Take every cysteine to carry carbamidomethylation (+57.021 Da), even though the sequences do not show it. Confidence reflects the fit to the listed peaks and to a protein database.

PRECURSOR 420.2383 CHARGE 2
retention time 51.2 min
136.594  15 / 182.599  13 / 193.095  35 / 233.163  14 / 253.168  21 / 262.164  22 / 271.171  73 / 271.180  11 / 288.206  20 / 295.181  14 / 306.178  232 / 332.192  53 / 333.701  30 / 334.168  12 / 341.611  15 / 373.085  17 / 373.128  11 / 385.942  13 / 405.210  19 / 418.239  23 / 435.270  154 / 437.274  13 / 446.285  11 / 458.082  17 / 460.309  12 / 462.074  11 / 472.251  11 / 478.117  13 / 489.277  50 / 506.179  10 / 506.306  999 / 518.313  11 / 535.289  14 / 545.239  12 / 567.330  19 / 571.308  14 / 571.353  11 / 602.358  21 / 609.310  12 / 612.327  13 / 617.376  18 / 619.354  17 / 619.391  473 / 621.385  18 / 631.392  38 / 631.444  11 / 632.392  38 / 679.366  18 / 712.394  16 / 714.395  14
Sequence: VAYAFLR
Match probability: 75%
Alternatives: none
Observed mass: 838.462 Da
What each peak is: y2 +LR = 288.21, y3 +F = 435.27, y4 +A = 506.31, b4 = 405.21, y2-NH3 = 271.18, y3-NH3 = 418.24, y4-NH3 = 489.28, a3 = 306.18

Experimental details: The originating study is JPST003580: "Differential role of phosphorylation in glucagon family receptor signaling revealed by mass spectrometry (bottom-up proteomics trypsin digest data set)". Sampled organism(s): Homo sapiens. Sample conditions: strain: FreeStyle 293-F; material: cells; treatment: vehicle (DMSO); time: 10 min. Proteolysis: trypsin.